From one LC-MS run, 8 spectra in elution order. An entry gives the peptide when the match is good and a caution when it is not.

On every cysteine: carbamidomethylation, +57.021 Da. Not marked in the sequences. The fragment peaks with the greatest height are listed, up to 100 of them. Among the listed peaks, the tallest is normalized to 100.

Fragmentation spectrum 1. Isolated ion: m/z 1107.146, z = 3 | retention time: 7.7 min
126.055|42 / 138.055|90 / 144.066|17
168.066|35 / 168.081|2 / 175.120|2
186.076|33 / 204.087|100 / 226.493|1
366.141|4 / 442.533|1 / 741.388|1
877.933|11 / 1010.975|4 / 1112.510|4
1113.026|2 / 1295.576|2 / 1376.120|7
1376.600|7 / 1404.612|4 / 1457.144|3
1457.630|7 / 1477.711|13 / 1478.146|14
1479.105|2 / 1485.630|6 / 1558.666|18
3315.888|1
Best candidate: none found
Measured neutral mass: 3318.416 Da

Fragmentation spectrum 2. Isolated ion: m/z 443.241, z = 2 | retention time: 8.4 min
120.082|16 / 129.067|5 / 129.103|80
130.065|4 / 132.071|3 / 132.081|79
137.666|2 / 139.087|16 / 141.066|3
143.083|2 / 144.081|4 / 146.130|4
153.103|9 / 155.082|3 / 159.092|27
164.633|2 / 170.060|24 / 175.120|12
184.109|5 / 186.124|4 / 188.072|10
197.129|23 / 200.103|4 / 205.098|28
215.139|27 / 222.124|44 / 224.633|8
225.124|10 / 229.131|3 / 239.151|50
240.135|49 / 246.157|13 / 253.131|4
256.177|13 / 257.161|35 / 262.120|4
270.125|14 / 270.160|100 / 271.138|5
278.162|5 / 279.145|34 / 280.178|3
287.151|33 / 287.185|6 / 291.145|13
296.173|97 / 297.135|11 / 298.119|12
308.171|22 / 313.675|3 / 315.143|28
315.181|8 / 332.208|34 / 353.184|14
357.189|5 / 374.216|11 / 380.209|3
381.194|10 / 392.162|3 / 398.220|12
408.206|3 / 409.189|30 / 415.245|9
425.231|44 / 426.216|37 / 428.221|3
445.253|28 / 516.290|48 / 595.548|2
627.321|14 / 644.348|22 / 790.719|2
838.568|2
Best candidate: unknown
Measured neutral mass: 884.467 Da

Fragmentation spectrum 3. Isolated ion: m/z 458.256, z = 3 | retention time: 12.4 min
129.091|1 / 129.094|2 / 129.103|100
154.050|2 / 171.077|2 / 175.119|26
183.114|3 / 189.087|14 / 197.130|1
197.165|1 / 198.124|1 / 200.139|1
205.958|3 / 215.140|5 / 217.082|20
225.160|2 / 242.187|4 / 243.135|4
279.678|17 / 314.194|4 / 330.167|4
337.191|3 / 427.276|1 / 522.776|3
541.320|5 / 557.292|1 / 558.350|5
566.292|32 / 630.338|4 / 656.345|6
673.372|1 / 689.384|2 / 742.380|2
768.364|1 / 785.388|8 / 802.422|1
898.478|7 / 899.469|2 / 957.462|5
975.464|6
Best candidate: LKSELEDNIRR - 0.99
Chemical formula: C57H101N19O20
Explained intensity: 57%
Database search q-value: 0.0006
Protein's organism: Homo sapiens
Measured neutral mass: 1371.746 Da
Ion assignments: y1 = 175.119 | int SE-CO = 189.087 | int EL-CO = 215.140 | int SE = 217.082 | b2-NH3 = 225.160 | b2 = 242.187 | int EL = 243.135 | y4++ = 279.678 | y2-NH3 = 314.194 | int SEL = 330.167 | y5++ = 337.191 | y3-NH3 = 427.276 | y8++ = 522.776 | y4-NH3 = 541.320 | y9-H2O++ = 557.292 | y4 = 558.350 | y9++ = 566.292 | y10++ = 630.338 | y5-NH3 = 656.345 | y5 = 673.372 | y6-NH3 = 785.388 | y6 = 802.422 | y7-NH3 = 898.478

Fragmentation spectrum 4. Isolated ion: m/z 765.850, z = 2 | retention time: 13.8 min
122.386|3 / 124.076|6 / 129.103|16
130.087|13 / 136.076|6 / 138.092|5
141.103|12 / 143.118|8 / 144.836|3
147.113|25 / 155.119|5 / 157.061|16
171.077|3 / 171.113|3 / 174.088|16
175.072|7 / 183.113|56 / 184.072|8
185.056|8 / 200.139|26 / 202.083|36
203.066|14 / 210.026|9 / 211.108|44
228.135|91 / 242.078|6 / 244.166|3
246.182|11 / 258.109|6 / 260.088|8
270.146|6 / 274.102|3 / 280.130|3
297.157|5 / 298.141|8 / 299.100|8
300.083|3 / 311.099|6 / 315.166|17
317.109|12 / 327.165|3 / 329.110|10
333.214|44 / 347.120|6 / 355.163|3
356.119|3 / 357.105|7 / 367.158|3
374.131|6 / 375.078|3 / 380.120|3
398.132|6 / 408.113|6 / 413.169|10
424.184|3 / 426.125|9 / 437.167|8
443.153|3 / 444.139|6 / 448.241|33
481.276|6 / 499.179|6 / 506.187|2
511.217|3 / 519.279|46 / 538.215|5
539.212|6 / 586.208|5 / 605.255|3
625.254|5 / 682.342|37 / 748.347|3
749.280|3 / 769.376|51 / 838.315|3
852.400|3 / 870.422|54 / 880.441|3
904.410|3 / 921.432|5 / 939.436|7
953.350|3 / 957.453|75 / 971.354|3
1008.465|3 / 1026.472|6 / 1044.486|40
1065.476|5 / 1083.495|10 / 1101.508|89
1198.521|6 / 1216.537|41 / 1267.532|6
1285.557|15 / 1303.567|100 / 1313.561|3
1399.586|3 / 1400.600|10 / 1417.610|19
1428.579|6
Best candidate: INSDGSSTSYADSVK - 0.99
Chemical formula: C62H99N17O28
Explained intensity: 78%
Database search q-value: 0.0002
Protein's organism: Homo sapiens
Measured neutral mass: 1529.685 Da
Ion assignments: y1-H2O = 129.103 | y1-NH3 = 130.087 | Imm-Y = 136.076 | y1 = 147.113 | int SS-H2O = 157.061 | int NS-CO = 174.088 | int SS = 175.072 | int NS-H2O = 184.072 | int SD-H2O = 185.056 | a2 = 200.139 | int NS = 202.083 | int SD = 203.066 | b2-NH3 = 211.108 | b2 = 228.135 | int SDG-H2O = 242.078 | y2 = 246.182 | int SDG = 260.088 | int ADS = 274.102 | b3-H2O = 297.157 | b3-NH3 = 298.141 | int NSD-H2O = 299.100 | b3 = 315.166 | int NSD = 317.109 | y3 = 333.214 | int SDGS = 347.120 | int NSDG = 374.131 | b4-NH3 = 413.169 | int SYAD = 437.167 | y4 = 448.241 | y5 = 519.279 | y6 = 682.342 | y7 = 769.376 | y8 = 870.422 | y9-H2O = 939.436 | y9 = 957.453 | y10-H2O = 1026.472 | y10 = 1044.486 | y11-H2O = 1083.495 | y11 = 1101.508 | y12-H2O = 1198.521 | y12 = 1216.537 | y13-H2O = 1285.557 | y13 = 1303.567 | y14 = 1417.610

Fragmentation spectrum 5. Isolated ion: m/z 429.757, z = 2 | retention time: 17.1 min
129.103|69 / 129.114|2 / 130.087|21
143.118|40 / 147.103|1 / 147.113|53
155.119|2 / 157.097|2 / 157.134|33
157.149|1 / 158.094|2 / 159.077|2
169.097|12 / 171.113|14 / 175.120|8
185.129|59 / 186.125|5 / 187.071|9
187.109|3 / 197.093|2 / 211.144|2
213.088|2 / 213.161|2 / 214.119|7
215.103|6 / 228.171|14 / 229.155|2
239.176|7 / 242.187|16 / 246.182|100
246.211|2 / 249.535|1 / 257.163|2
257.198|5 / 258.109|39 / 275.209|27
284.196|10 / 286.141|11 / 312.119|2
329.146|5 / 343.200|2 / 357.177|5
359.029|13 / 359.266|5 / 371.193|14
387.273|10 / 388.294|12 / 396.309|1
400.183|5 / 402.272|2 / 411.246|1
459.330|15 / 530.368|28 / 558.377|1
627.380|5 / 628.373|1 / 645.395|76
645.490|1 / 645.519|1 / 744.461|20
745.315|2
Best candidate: unassigned
Measured neutral mass: 857.499 Da

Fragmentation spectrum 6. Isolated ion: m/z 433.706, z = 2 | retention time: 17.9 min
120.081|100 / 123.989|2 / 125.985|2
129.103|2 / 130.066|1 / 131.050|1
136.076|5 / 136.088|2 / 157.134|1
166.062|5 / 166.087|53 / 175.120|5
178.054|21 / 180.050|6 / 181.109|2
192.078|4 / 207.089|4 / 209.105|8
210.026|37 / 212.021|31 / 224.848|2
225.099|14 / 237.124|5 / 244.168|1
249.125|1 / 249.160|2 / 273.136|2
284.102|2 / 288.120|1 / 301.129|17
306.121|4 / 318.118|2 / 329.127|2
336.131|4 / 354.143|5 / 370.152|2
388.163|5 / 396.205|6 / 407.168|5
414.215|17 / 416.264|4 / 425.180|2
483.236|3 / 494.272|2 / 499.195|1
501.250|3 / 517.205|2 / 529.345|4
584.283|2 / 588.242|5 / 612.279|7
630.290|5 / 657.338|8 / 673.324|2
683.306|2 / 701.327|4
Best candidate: no confident match
Measured neutral mass: 865.397 Da

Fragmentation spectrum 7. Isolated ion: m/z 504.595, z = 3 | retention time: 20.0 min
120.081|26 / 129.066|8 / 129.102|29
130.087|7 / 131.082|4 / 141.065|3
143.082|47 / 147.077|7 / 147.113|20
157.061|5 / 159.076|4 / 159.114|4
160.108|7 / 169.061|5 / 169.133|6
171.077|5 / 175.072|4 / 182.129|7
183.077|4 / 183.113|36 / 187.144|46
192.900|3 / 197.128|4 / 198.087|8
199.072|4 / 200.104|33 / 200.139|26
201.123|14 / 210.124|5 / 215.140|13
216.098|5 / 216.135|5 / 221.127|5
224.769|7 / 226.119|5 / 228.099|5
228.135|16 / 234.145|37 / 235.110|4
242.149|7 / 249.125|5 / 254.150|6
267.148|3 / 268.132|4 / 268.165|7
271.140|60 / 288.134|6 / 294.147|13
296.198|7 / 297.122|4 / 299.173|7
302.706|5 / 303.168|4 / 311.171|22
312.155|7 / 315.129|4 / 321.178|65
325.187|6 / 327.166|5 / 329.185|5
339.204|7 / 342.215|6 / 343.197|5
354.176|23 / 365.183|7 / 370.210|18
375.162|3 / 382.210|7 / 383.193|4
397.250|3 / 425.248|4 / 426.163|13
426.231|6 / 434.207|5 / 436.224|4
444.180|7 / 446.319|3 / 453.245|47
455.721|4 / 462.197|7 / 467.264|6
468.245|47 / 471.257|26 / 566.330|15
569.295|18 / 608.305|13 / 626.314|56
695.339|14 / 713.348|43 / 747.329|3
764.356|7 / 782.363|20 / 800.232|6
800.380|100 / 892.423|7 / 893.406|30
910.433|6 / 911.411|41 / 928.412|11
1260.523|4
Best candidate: AAQVTIQSSGTFSSK - 0.99
Chemical formula: C64H106N18O24
Explained intensity: 77%
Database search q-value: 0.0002
Protein's organism: Homo sapiens
Measured neutral mass: 1510.763 Da
Ion assignments: Imm-F = 120.081 | y1-H2O = 129.102 | y1-NH3 = 130.087 | int GT-CO = 131.082 | int GT-H2O = 141.065 | b2 = 143.082 | int SS-CO = 147.077 | y1 = 147.113 | int SS-H2O = 157.061 | int GT = 159.076 | int SS = 175.072 | int VT-H2O = 183.113 | int TI-CO = 187.144 | int TI-H2O = 197.128 | int QS-H2O = 198.087 | int AQ = 200.104 | int QV-CO = 200.139 | int VT = 201.123 | int TI = 215.140 | int QS = 216.098 | y2-H2O = 216.135 | int TF-CO = 221.127 | int QV = 228.135 | y2 = 234.145 | int FS = 235.110 | int IQ = 242.149 | int TF = 249.125 | b3 = 271.140 | int AQV = 299.173 | y3-H2O = 303.168 | int QVT-H2O = 311.171 | y3 = 321.178 | int TIQ-H2O = 325.187 | int QVT = 329.185 | a4 = 342.215 | int TIQ = 343.197 | b4 = 370.210 | b5-H2O = 453.245 | y9-H2O++ = 455.721 | y4 = 468.245 | b5 = 471.257 | b6-H2O = 566.330 | y5 = 569.295 | y6-H2O = 608.305 | y6 = 626.314 | y7-H2O = 695.339 | y7 = 713.348 | y8-H2O = 782.363 | y8 = 800.380 | y9-H2O = 910.433 | y9-NH3 = 911.411

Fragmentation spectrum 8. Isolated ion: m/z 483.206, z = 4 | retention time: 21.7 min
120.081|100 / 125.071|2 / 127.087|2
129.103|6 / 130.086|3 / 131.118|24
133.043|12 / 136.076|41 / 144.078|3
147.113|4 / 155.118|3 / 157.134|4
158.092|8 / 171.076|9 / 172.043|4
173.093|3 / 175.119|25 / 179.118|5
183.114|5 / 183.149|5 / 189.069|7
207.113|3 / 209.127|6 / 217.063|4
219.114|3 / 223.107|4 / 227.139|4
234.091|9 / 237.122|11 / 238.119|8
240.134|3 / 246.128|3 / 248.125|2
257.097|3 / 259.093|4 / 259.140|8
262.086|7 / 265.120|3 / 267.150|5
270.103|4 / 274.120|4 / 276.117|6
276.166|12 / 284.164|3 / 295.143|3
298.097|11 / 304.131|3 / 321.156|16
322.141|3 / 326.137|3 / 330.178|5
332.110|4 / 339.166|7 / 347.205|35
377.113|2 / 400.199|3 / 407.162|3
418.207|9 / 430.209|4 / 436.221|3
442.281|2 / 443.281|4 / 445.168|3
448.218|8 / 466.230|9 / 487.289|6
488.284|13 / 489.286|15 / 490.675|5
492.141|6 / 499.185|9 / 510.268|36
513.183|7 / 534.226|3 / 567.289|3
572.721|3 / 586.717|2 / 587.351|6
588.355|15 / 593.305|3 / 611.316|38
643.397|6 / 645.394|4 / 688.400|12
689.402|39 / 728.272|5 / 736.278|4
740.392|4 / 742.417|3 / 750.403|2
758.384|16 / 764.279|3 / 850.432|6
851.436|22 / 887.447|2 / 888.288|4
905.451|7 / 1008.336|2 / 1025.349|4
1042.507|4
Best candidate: CTDDVHCHFFTYATR - 0.99
Chemical formula: C83H116N24O26S2
Explained intensity: 52%
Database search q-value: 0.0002
Protein's organism: Homo sapiens
Measured neutral mass: 1928.795 Da
Ion assignments: Imm-F = 120.081 | a1 = 133.043 | Imm-Y = 136.076 | y1-NH3 = 158.092 | int AT = 173.093 | y1 = 175.119 | a2 = 234.091 | int TY-CO = 237.122 | y2-NH3 = 259.140 | b2 = 262.086 | int TY = 265.120 | int FF-CO = 267.150 | int HC-CO = 270.103 | y2 = 276.166 | int FF = 295.143 | int HC = 298.097 | y3-NH3 = 330.178 | int TDD = 332.110 | y3 = 347.205 | b3 = 377.113 | int CHF = 445.168 | b4 = 492.141 | y4 = 510.268 | b8++ = 513.183 | int VHCH = 534.226 | b9++ = 586.717 | y5-H2O = 593.305 | y5 = 611.316 | b6 = 728.272 | y6 = 758.384 | y7-H2O = 887.447 | y7 = 905.451 | b8 = 1025.349 | y8 = 1042.507

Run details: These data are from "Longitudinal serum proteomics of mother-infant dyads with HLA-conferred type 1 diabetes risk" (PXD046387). Derived from Homo sapiens. Serum proteomes were profiled longitudinally in mother-infant dyads with HLA-conferred type 1 diabetes susceptibility, where infants were weaned to extensively hydrolyzed or regular infant formula. Maternal samples were taken in pregnancy, at delivery and postpartum, and infant samples from cord blood onward, to study feeding effects, dyad correlations and perinatal and age-related changes. Sample conditions: material: serum; clinical group: HLA-conferred type 1 diabetes risk. enzyme=trypsin. Instrument: Q Exactive HF (fragmentation by HCD).